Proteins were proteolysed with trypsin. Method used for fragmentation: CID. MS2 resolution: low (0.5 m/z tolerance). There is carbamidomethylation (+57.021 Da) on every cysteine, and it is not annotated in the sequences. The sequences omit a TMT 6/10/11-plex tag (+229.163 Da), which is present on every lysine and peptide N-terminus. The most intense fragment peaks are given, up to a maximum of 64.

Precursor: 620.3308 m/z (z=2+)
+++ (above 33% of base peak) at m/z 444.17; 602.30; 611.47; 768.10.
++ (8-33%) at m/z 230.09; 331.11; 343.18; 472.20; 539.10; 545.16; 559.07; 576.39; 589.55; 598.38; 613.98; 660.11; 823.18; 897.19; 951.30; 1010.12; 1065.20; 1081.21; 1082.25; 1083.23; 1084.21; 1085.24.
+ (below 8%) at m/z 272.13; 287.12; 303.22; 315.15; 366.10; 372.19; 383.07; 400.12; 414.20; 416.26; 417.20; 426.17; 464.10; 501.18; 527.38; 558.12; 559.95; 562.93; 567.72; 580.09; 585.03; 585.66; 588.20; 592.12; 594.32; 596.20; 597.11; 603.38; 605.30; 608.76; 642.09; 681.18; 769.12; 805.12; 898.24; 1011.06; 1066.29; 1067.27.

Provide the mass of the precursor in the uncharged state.
1238.647 Da, obtained as 2 × (m/z − 1.00728).

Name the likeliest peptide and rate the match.
LESTYQNR (99%)

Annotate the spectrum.
315.15 a1
343.18 b1
444.17 a2
472.20 b2
559.07 b3
559.95 b3+i
580.09 y4
611.47 p-H2O(2+)
642.09 b4-H2O
660.11 b4
681.18 y5
768.10 y6
769.12 y6+i
805.12 b5-H2O
823.18 b5
897.19 y7
898.24 y7+i
951.30 b6
1065.20 b7
1066.29 b7+i

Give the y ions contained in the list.
y4, y5, y6 and y7.

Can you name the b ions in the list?
b1, b2, b3, b4, b5, b6 and b7.